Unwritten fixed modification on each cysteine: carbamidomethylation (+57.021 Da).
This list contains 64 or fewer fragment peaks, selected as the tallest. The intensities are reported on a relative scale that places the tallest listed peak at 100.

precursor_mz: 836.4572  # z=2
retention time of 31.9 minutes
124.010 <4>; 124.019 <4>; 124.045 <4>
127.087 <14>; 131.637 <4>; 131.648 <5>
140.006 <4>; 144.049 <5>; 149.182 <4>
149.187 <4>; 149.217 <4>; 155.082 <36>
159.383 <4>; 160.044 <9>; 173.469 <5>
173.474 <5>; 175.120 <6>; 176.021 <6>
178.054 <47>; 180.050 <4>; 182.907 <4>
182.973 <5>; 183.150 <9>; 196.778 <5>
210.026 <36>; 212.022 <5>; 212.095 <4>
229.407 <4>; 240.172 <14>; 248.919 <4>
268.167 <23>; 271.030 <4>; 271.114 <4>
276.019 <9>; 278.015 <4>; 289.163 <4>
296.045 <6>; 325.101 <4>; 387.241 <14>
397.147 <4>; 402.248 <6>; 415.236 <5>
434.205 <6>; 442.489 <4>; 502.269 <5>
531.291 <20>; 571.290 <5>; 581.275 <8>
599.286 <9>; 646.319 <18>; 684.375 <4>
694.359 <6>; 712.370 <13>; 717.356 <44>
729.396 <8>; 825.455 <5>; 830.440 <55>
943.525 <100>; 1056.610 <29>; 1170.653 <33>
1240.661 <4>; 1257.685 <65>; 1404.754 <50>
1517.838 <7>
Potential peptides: {"GPIFSNILLADEINR": "99%"}
Modifications: none
Calculated monoisotopic mass: 1670.8992 Da
Precursor mass error: +0.4 ppm
Cleavages seen: 13 of 14
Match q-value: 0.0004
Fragment ions: 175.120 = y_1, 289.163 = y_2, 402.248 = y_3, 531.291 = y_4, 646.319 = y_5, 717.356 = y_6, 830.440 = y_7, 943.525 = y_8, 1056.610 = y_9, 1170.653 = y_10, 1257.685 = y_11, 1404.754 = y_12, 1517.838 = y_13, 155.082 = b_2, 268.167 = b_3, 415.236 = b_4, 502.269 = b_5, 729.396 = b_7, 1240.661 = y_11-NH3, 599.286 = b_6-NH3, 712.370 = b_7-NH3, 825.455 = b_8-NH3, 127.087 = a_2, 240.172 = a_3, 387.241 = a_4

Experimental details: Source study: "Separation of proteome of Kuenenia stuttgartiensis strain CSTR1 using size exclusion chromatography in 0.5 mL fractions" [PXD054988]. The biological material was derived from Candidatus Kuenenia stuttgartensis. Sample conditions: run type: fraction series; strain: CSTR1; material: cell extract; extract: size exclusion fraction F18 (0.5 mL); fraction: F18. Enzyme used for proteolysis: trypsin. Mass spectrometer: Orbitrap Fusion. Fragmentation method: HCD.